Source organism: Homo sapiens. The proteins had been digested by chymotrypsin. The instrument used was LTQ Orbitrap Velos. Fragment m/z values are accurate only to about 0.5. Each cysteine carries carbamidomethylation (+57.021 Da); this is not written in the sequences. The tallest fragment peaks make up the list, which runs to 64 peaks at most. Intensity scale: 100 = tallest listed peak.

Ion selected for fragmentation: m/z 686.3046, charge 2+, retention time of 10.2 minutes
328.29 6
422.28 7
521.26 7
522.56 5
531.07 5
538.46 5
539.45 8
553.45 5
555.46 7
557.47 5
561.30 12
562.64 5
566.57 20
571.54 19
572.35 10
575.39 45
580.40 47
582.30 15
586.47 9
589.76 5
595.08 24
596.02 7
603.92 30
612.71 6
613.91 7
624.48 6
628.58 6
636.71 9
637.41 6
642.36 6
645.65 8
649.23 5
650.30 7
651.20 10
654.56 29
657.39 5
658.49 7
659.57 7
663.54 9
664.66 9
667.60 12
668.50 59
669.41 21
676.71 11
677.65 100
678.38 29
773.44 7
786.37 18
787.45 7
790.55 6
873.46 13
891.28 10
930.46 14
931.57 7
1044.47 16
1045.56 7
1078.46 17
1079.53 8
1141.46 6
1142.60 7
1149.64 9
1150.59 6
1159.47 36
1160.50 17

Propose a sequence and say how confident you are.
- VIDNGSGM[+15.9949]CKAGF 99%

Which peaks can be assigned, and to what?
328.29 -> b3, 422.28 -> y4, 575.39 -> b11++, 580.40 -> y11++, 582.30 -> y5, 586.47 -> b6, 603.92 -> b12++, 677.65 -> precursor-H2O++, 773.44 -> b8-NH3, 786.37 -> y7, 787.45 -> y7 isotope, 873.46 -> y8, 930.46 -> y9, 931.57 -> y9 isotope, 1044.47 -> y10, 1045.56 -> y10 isotope, 1078.46 -> b10, 1079.53 -> b10 isotope, 1141.46 -> y11-H2O, 1149.64 -> b11, 1150.59 -> b11 isotope, 1159.47 -> y11, 1160.50 -> y11 isotope

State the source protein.
Actin, cytoplasmic 2 (ACTG1, P63261), residues 9 to 21 (not unique: other genes encoding it, 5).

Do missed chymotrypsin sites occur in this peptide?
There are none.